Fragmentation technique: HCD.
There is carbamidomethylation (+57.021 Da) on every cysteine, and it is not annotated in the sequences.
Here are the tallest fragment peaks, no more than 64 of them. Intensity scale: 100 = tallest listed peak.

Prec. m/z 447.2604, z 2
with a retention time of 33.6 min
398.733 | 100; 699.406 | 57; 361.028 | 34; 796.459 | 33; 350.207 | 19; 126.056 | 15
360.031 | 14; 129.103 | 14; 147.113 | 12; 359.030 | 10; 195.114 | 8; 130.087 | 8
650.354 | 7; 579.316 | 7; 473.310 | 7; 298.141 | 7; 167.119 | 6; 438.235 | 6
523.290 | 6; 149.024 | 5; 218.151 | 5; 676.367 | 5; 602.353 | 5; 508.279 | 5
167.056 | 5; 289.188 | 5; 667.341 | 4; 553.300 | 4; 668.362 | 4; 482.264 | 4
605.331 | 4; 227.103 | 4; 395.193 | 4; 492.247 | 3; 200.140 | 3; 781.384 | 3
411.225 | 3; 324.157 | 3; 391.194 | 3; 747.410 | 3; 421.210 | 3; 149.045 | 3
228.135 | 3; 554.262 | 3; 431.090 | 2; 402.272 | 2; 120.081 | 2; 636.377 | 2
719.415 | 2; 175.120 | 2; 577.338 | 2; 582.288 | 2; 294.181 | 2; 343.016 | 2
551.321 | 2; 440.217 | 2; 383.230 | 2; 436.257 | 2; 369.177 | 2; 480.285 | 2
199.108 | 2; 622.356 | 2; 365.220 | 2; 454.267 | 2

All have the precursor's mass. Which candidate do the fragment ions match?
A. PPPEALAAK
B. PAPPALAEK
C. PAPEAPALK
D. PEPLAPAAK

Select A (PPPEALAAK). In terms of matched b and y ions, the counts are 16 for A, 4 for B, 5 for C and 11 for D.

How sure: 99%
Fragment annotation:
  129.103 y1-H2O
  130.087 y1-NH3
  147.113 y1
  167.119 a2
  195.114 b2
  199.108 int PE-CO
  200.140 y2-H2O
  218.151 y2
  227.103 int PE
  289.188 y3
  298.141 int PEA
  324.157 int PPE
  350.207 y7++
  395.193 int PPEA
  398.733 y8++
  402.272 y4
  411.225 int PEAL
  421.210 b4
  473.310 y5
  482.264 int PEALA
  492.247 b5
  508.279 int PPEAL
  553.300 int PEALAA
  577.338 a6
  579.316 int PPEALA
  602.353 y6
  605.331 b6
  676.367 b7
  699.406 y7
  719.415 a8
  747.410 b8
  796.459 y8